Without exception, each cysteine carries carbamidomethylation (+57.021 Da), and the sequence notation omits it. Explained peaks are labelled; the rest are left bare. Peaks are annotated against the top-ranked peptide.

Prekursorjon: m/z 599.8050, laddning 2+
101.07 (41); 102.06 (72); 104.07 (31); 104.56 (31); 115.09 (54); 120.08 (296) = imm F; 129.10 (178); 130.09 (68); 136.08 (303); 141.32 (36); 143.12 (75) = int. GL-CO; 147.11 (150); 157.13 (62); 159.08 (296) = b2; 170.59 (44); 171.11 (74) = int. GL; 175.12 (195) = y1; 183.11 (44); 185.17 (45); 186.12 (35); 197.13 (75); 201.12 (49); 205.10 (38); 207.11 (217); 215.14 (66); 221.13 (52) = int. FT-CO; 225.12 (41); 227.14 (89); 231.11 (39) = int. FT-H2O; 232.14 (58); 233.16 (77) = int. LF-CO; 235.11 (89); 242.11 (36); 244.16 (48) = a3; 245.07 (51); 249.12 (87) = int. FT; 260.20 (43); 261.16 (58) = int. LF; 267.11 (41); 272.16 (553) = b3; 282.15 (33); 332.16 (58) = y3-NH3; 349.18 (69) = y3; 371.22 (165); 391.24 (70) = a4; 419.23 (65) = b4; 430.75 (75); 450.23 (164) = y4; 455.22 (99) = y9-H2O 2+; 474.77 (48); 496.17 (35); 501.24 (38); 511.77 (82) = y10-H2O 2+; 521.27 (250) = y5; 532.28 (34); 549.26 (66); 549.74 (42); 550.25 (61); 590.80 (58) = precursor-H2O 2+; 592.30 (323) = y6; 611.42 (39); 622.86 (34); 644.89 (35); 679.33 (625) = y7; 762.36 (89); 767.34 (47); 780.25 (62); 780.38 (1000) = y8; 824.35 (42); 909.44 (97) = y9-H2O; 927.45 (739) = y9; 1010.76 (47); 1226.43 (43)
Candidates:
1. TGLFTSAATSSR	0.99
Mods: none | Monoisotopic mass: 1197.5990 Da | Precursor error: -2.9 ppm | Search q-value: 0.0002 | Observed mass: 1197.595 Da | Residues whose order the peaks leave open: T1-G2

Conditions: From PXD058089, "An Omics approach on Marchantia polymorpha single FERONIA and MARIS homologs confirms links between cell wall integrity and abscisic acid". The sample comes from Marchantia polymorpha. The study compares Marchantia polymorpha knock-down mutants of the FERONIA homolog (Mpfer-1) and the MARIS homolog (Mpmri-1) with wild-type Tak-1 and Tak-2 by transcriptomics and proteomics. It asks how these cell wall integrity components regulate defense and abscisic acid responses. Sample conditions: run type: fraction series; material: thallus with rhizoids; pooled conditions: Tak-1, Tak-2, Mpfer-1, Mpmri-1; extract: strong cation exchange fractionation; fraction: SCX fraction 6. The protease here was trypsin. Acquisition: HCD on Q Exactive Plus.